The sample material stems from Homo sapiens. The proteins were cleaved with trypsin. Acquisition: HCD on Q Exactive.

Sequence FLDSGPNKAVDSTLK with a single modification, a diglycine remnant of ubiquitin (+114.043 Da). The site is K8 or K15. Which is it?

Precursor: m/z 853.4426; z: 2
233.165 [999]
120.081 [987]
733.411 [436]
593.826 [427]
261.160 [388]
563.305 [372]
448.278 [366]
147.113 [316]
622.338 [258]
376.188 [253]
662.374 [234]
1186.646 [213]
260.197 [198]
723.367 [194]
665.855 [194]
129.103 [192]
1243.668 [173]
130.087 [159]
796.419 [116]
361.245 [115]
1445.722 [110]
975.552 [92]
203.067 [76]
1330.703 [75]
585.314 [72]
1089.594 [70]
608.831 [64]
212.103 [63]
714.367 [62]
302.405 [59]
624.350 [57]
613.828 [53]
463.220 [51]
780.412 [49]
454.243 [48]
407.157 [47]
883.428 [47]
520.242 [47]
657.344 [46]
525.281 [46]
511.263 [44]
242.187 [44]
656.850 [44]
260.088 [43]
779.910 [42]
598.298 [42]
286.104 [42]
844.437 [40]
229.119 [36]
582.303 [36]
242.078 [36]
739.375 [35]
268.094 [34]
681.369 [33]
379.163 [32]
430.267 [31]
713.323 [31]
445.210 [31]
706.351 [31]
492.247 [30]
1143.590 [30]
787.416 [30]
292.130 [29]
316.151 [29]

For y4 at 448.278, y5 at 563.305 and y7 at 733.411, K8 gives a match and placement on K15 gives none. site: K8 | peptide: FLDSGPNK(+114.04)AVDSTLK.

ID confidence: 99%
Labelled peaks: 233.165 -> a2 | 120.081 -> Imm-F | 733.411 -> y7 | 593.826 -> y10^2 | 261.160 -> b2 | 563.305 -> y5 | 448.278 -> y4 | 147.113 -> y1 | 622.338 -> y11^2 | 376.188 -> b3 | 662.374 -> y6 | 1186.646 -> y10 | 260.197 -> y2 | 723.367 -> y13^2 | 665.855 -> y12^2 | 129.103 -> y1-18 | 1243.668 -> y11 | 130.087 -> y1-17 | 361.245 -> y3 | 1445.722 -> y13 | 975.552 -> y8 | 203.067 -> internal-DS | 1330.703 -> y12 | 585.314 -> y10-17^2 | 1089.594 -> y9 | 212.103 -> internal-PN | 714.367 -> y13-18^2 | 624.350 -> internal-PNK(+114.04)AV | 613.828 -> y11-17^2 | 463.220 -> b4 | 780.412 -> y14^2 M+1 | 454.243 -> internal-PNK(+114.04) | 520.242 -> b5 | 657.344 -> y12-17^2 | 525.281 -> internal-PNK(+114.04)A | 511.263 -> internal-GPNK(+114.04) | 242.187 -> y2-18 | 656.850 -> y12-18^2 | 260.088 -> internal-DSG | 779.910 -> y14^2 | 844.437 -> precursor-18^2 | 229.119 -> internal-LD | 242.078 -> internal-DSG-18 | 739.375 -> internal-PNK(+114.04)AVD | 430.267 -> y4-18 | 713.323 -> b7-18 | 445.210 -> b4-18 | 492.247 -> a5 | 1143.590 -> b10 | 316.151 -> internal-LDS